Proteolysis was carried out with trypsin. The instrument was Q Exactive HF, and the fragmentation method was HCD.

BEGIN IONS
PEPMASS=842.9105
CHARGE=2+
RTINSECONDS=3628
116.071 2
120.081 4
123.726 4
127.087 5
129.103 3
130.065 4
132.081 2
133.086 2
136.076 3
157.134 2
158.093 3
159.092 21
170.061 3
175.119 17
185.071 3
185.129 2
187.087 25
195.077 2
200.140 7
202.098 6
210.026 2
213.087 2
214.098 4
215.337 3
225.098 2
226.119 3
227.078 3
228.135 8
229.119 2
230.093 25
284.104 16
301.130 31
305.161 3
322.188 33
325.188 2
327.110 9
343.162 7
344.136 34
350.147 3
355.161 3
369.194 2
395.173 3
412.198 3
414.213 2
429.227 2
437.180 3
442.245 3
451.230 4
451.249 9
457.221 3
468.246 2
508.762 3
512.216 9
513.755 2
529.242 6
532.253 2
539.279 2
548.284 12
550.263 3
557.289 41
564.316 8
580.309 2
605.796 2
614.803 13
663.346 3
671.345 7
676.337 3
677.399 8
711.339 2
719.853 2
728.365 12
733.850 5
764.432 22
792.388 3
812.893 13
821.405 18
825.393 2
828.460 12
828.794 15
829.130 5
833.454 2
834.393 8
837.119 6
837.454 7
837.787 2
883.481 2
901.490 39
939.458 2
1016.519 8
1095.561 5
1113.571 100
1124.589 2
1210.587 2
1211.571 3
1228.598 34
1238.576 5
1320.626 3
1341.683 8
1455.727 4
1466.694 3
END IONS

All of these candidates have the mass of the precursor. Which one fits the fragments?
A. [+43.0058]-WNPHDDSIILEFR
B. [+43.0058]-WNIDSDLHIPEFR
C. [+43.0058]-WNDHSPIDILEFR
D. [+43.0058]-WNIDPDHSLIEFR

Choice D ([+43.0058]-WNIDPDHSLIEFR).

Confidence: very likely
Peak labels: 120.081 [imm. F] | 158.093 [y1-NH3] | 159.092 [imm. W] | 175.119 [y1] | 200.140 [int NI-CO] | 202.098 [a1] | 213.087 [int DP] | 225.098 [int HS] | 228.135 [int NI] | 229.119 [int ID] | 230.093 [b1] | 305.161 [y2-NH3] | 322.188 [y2] | 327.110 [b2-NH3] | 343.162 [int NID] | 344.136 [b2] | 350.147 [int PDH] | 429.227 [a3] | 437.180 [int PDHS] | 442.245 [y7-H2O 2+] | 451.230 [y3] | 451.249 [y7 2+] | 457.221 [b3] | 508.762 [y8 2+] | 548.284 [y9-H2O 2+] | 550.263 [int PDHSL] | 557.289 [y9 2+] | 564.316 [y4] | 605.796 [y10-H2O 2+] | 614.803 [y10 2+] | 663.346 [int PDHSLI] | 671.345 [y11 2+] | 677.399 [y5] | 719.853 [y12-NH3 2+] | 728.365 [y12 2+] | 764.432 [y6] | 834.393 [prec-NH3 2+] | 883.481 [y7-H2O] | 901.490 [y7] | 1016.519 [y8] | 1095.561 [y9-H2O] | 1113.571 [y9] | 1210.587 [y10-H2O] | 1211.571 [y10-NH3] | 1228.598 [y10] | 1341.683 [y11] | 1455.727 [y12]